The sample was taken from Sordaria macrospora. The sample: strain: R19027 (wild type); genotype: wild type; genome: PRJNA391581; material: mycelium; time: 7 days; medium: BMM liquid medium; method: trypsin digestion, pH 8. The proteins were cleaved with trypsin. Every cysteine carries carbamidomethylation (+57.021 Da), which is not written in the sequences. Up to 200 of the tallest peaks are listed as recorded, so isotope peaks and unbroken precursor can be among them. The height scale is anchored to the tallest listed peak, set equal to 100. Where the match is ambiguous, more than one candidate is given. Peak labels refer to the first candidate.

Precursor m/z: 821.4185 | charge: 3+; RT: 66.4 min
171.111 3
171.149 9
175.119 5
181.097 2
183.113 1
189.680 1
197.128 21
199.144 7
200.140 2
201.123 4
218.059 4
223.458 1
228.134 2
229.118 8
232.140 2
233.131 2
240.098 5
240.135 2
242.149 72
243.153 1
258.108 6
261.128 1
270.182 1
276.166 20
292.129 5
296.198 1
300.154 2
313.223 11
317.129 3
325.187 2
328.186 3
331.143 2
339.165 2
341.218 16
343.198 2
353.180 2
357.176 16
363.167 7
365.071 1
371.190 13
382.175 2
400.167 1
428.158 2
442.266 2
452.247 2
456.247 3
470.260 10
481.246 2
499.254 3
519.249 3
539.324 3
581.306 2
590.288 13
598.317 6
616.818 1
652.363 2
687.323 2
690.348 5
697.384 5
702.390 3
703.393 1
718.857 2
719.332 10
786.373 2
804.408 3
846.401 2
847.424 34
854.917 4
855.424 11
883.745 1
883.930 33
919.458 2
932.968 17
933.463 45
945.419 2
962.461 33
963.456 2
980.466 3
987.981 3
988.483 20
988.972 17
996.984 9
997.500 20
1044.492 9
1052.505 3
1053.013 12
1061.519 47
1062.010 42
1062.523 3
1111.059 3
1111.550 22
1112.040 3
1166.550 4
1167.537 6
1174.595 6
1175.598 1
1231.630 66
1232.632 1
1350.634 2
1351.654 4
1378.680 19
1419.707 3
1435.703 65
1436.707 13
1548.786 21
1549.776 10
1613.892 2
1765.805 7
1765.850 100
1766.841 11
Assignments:
- 175.119: y1
- 276.166: y2
- 519.249: y4
- 590.288: y5
- 719.332: y6
- 847.424: y7
- 962.461: y8
- 1061.519: y9
- 1174.595: y10
- 1378.680: y12
- 1435.703: y13
- 1548.786: y14
- 854.917: y15²⁺
- 1765.850: y16
- 932.968: y17²⁺
- 996.984: y18²⁺
- 1111.059: y20²⁺
- 242.149: b3
- 341.218: b4
- 470.260: b5
- 598.317: b6
- 697.384: b7
- 1231.630: b12
- 945.419: y8-NH3
- 1044.492: y9-NH3
- 846.401: y15-NH3²⁺
- 987.981: y18-H2O²⁺
- 988.483: y18-NH3²⁺
- 1052.505: y19-H2O²⁺
- 1053.013: y19-NH3²⁺
- 452.247: b5-H2O
- 313.223: a4
- 442.266: a5
- 171.111: int AV
- 171.149: int VV-CO
- 199.144: int VV
- 200.140: int QV-CO
- 201.123: int VE-CO
- 218.059: int GC
- 228.134: int QV
- 229.118: int VE
- 240.098: int EQ-H2O
- 258.108: int EQ
- 270.182: int AVV
- 317.129: int VGC
- 328.186: int VVE
- 331.143: int GCL
- 339.165: int VEQ-H2O
- 343.198: int VDK
- 357.176: int VEQ
- 456.247: int VVEQ
- 243.153: b3 M+1
- 963.456: y8 M+1
- 1062.523: y9 M+1
- 1175.598: y10 M+1
- 1232.632: b12 M+1
- 1436.707: y13 M+1
- 1766.841: y16 M+1
First choice: AAVVEQVGCLGFGLVDKEANETR (99%)
Error: +2.7 ppm
Bonds covered: 19 of 22
From protein: Probable acetate kinase (SMACR_04303, A0A8S8ZY34)
Position in protein: 391-413
Residues whose order the peaks leave open: A1-V3, N20-E21